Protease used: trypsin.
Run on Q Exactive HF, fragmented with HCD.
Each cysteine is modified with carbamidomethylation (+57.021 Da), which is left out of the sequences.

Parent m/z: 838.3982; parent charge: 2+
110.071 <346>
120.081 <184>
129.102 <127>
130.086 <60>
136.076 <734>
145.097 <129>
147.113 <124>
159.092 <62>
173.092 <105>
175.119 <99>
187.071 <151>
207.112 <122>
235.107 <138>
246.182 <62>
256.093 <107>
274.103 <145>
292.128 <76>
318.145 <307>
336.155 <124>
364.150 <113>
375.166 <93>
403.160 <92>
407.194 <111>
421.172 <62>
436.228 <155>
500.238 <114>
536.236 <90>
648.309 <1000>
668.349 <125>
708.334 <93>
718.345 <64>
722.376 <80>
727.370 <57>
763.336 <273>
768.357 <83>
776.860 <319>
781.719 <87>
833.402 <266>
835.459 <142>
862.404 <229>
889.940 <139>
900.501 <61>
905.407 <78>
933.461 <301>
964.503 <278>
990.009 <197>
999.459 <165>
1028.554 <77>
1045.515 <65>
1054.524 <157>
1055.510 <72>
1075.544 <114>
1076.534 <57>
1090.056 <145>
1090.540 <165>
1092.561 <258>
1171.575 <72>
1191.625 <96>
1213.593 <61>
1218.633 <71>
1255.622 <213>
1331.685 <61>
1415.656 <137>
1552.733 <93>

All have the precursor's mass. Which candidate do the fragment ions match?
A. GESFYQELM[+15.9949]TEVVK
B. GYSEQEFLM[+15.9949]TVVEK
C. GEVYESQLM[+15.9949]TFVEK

A, i.e. GESFYQELM[+15.9949]TEVVK.

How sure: 0.99
Assigned peaks:
imm. F 120.081
y1-H2O+ 129.102
y1-NH3+ 130.086
imm. Y 136.076
y1+ 147.113
b2+ 187.071
y2+ 246.182
b3-H2O+ 256.093
b3+ 274.103
internal ESF 364.150
b4-H2O+ 403.160
b4+ 421.172
y6+ 722.376
y7+ 835.459
y8-CH4SO+ 900.501
y8+ 964.503
y9+ 1092.561
y10-CH4SO+ 1191.625
y10+ 1255.622
Further peaks fit a co-eluting peptide: ATYAELSILHSDTLHVDPDNFR, charge 3, m/z 838.75; its peaks: b2+ 173.092, y1+ 175.119, b3+ 336.155, b4+ 407.194, y3+ 436.228, b5+ 536.236, y5+ 648.309, y6+ 763.336, y7+ 862.404, y8+ 999.459, y10+ 1213.593, y12+ 1415.656